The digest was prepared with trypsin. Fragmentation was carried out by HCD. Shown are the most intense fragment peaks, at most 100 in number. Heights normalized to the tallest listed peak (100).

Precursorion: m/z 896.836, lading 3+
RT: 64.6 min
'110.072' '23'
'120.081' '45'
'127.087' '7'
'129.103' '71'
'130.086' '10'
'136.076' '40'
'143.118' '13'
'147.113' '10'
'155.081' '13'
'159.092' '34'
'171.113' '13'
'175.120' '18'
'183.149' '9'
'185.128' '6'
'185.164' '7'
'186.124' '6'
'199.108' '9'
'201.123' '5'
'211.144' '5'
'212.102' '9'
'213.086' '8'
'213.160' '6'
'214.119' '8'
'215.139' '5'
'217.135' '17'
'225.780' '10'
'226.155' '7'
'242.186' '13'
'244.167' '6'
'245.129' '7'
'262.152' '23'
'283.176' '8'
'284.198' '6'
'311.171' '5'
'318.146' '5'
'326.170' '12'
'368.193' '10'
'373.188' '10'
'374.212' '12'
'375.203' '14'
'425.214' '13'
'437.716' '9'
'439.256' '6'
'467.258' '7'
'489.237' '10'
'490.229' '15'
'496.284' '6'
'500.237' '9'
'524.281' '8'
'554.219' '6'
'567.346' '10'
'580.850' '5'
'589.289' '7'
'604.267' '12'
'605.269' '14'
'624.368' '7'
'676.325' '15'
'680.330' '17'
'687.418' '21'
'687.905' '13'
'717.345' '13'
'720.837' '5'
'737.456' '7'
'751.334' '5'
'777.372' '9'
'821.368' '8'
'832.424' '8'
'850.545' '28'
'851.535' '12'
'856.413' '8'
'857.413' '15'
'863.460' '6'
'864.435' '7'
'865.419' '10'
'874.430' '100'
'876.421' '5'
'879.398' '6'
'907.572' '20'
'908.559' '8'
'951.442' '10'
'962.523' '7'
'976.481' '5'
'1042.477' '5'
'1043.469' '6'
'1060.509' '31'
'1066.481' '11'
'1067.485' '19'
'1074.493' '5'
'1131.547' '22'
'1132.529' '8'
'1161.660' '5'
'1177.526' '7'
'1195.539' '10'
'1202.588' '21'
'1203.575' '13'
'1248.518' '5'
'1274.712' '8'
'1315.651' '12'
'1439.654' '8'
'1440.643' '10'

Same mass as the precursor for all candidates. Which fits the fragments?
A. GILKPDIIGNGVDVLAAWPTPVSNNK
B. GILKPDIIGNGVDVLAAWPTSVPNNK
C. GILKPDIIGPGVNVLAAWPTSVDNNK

GILKPDIIGPGVNVLAAWPTSVDNNK, option C. Matched b and y fragment ions: 8 for A, 8 for B and 20 for C.

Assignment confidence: 90%
Marked peaks: 147.11: y1 | 375.20: y3 | 490.23: y4 | 589.29: y5 | 676.33: y6 | 777.37: y7 | 874.43: y8 | 437.72: y8++ | 1060.51: y9 | 1131.55: y10 | 1202.59: y11 | 1315.65: y12 | 171.11: b2 | 284.20: b3 | 624.37: b6 | 737.46: b7 | 850.55: b8 | 907.57: b9 | 580.85: b12++ | 687.42: b14++ | 129.10: y1-H2O | 130.09: y1-NH3 | 856.41: y8-H2O | 857.41: y8-NH3 | 1042.48: y9-H2O | 1043.47: y9-NH3 | 143.12: a2 | 212.10: internal GPG | 311.17: internal GPGV | 326.17: internal PDI | 368.19: internal PGVN | 439.26: internal PDII | 467.26: internal PGVNV | 500.24: internal PTSVD | 159.09: immonium W